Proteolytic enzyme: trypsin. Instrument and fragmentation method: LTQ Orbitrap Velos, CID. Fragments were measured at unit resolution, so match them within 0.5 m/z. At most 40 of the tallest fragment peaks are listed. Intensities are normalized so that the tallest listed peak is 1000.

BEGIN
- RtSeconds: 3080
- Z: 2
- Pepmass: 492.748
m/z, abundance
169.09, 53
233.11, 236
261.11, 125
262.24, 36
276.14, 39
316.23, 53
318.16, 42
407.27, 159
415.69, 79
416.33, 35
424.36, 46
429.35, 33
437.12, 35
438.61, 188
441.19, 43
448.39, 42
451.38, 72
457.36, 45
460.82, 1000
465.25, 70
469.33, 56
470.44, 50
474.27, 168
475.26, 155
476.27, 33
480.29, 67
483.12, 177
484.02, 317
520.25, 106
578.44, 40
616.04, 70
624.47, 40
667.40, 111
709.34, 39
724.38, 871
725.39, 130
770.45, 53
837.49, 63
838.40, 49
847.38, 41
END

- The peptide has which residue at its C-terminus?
  Lysine [K].

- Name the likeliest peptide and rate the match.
  M(+15.99)LGFLMEK
How sure: confident, 99%

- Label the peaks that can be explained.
  - a2+, 233.11
- b2+, 261.11
- y2+, 276.14
- b3+, 318.16
- y3+, 407.27
- b4+, 465.25
- parent-H2O++, 484.02
- y4+, 520.25
- b5+, 578.44
- y5+, 667.40
- b6+, 709.34
- y6+, 724.38
- y6+ M+1, 725.39
- y7+, 837.49
- b7+, 838.40

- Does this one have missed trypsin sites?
  No, none.

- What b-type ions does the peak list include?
  b2, b3, b4, b5, b6 and b7.